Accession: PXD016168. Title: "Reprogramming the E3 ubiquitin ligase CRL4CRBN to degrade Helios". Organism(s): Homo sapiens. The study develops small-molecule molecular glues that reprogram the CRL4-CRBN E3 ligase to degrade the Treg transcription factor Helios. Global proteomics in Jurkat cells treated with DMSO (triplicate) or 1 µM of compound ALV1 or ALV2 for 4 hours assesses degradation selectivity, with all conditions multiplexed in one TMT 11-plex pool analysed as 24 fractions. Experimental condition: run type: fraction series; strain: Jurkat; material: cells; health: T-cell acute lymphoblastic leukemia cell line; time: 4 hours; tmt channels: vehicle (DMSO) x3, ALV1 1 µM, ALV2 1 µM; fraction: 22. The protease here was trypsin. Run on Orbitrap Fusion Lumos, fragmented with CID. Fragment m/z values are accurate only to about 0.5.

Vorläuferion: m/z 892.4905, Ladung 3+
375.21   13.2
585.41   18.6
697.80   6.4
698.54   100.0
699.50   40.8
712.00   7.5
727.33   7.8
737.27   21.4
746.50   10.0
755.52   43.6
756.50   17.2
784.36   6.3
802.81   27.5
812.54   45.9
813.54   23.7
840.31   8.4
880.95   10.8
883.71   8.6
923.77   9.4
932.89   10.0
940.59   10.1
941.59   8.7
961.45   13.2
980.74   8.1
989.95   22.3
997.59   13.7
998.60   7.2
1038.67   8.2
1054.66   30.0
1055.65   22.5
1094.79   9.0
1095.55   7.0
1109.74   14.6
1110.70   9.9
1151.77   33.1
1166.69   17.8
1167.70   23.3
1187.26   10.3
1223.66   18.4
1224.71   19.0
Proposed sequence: (tmt)-ELLLPQDAGGPTSLGGGAGGPLLAER
Posterior probability: 99%
Mass error: +0.1 ppm
Protein match: Zinc finger and BTB domain-containing protein 10 (ZBTB10, Q96DT7)
Taxon: Homo sapiens
Assigned peaks: y(3)+ (375.21), b(3)+ (585.41), b(4)+ or y(6)+ (698.54), y(16)++ (727.33), y(7)+ (755.52), y(7)+ isotope (756.50), y(18)++ (784.36), y(8)+ (812.54), y(8)+ isotope (813.54), b(15)++ (840.31), y(9)+ (883.71), b(6)+ or b(18)-H2O++ (923.77), b(18)++ (932.89), y(10)+ (940.59), b(19)++ (961.45), b(20)-H2O++ or y(22)-H2O++ (980.74), y(22)++ or b(20)++ (989.95), y(11)+ (997.59), y(11)+ isotope (998.60), b(7)+ (1038.67), y(12)+ (1054.66), y(12)+ isotope (1055.65), b(22)++ (1094.79), b(8)+ (1109.74), b(8)+ isotope (1110.70), b(9)+ (1166.69), y(13)+ (1167.70), b(10)+ (1223.66)